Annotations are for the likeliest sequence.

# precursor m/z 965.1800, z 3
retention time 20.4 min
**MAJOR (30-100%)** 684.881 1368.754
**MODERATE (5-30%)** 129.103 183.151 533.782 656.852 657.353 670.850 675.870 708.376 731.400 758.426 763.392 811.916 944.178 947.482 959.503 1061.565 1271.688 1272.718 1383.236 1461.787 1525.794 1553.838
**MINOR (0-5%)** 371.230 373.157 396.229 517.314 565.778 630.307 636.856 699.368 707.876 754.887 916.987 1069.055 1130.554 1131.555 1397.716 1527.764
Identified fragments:
m/z 517.314: y4
m/z 1061.565: y9
m/z 1271.688: y11 +PL
m/z 1368.754: y12 +P
m/z 684.881: y12^2+
m/z 1553.838: y14 +GQ
m/z 1383.236: y25^2+
m/z 371.230: b3 +KLE
m/z 630.307: b6 +GSD
m/z 1130.554: b10
m/z 565.778: b10^2+
m/z 670.850: b12^2+ +PI
m/z 1397.716: b13 +G
m/z 699.368: b13^2+
m/z 1525.794: b14 +Q
m/z 763.392: b14^2+
m/z 811.916: b15^2+ +P
m/z 916.987: b17^2+ +PL
m/z 675.870: y12-H2O^2+
m/z 947.482: y17-NH3^2+
m/z 754.887: b14-NH3^2+
m/z 959.503: p-NH3^3+
m/z 373.157: int PQM(ox)
m/z 396.229: int PIGQ
m/z 1131.555: b10 isotope
Sequences that fit: {"KLEGSDKPQM(ox)PIGQPPLTSDQIQTIR": "90%"}
Mods: oxidation on M10; Formula: C124H209N35O42S; Calculated mass: 2892.5015 Da; Backbone bonds with an ion: 10 of 25; Source protein: Cytochrome b6 (DEACI_0719, A0A8S0X3G3); Location: 415-440; Species: Acididesulfobacillus acetoxydans; Measured neutral mass: 2892.518 Da

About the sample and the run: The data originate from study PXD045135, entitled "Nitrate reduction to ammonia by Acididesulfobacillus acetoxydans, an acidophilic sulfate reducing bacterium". Derived from Acididesulfobacillus acetoxydans. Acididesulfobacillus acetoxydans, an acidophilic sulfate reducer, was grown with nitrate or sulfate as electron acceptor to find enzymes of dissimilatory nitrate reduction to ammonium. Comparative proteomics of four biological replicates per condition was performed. Sample details: strain: DSM 29876; material: cells; medium: anoxic basal medium with glycerol and yeast extract; time: mid-exponential phase; treatment: nitrate as electron acceptor (20 mM nitrate). Protease: trypsin. Measured on Orbitrap Exploris 480 (HCD).